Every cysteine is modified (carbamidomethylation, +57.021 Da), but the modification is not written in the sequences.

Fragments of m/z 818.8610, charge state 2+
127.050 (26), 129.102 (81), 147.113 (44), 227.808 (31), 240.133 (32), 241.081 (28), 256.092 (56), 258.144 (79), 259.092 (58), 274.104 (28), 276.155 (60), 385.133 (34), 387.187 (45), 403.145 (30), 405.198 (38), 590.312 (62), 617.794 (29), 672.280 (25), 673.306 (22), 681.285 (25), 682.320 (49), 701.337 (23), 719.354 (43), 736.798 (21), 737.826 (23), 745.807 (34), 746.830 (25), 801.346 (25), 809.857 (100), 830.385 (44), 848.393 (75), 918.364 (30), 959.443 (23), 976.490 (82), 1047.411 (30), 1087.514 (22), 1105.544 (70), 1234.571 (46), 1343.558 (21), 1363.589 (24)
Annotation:
y1 147.11
y2 276.16
y3 405.20
y5 590.31
y6 719.35
y7 848.39
y8 976.49
y9 1105.54
y10 1234.57
y10 2+ 617.79
y11 2+ 682.32
y12 2+ 746.83
b3 274.10
b4 403.15
b8 918.36
b9 1047.41
b12 2+ 681.29
b13 2+ 745.81
y1-H2O 129.10
y2-H2O 258.14
y3-H2O 387.19
y6-H2O 701.34
y7-H2O 830.39
y9-H2O 1087.51
y11-H2O 2+ 673.31
y12-H2O 2+ 737.83
b2-H2O 127.05
b3-H2O 256.09
b4-H2O 385.13
b12-H2O 1343.56
b12-H2O 2+ 672.28
b13-H2O 2+ 736.80
precursor-H2O 2+ 809.86
int. EE-H2O 241.08
int. EE 259.09
ID: GSEEEEKEEGKEEK [confident]
Modifications: none
Molecular formula: C65H105N17O32
Explained intensity: 92%
Bond coverage: 11 of 13
Source protein: Protein Noxp20 (Fam114a1, Q9D281)
Location: 411-424
Protein's organism: Mus musculus
Residues whose order the peaks leave open: G1-S2, G10-K11

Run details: Species of origin: Mus musculus. Protease for the digest: trypsin. Instrument: Orbitrap Exploris 480; fragmentation: HCD.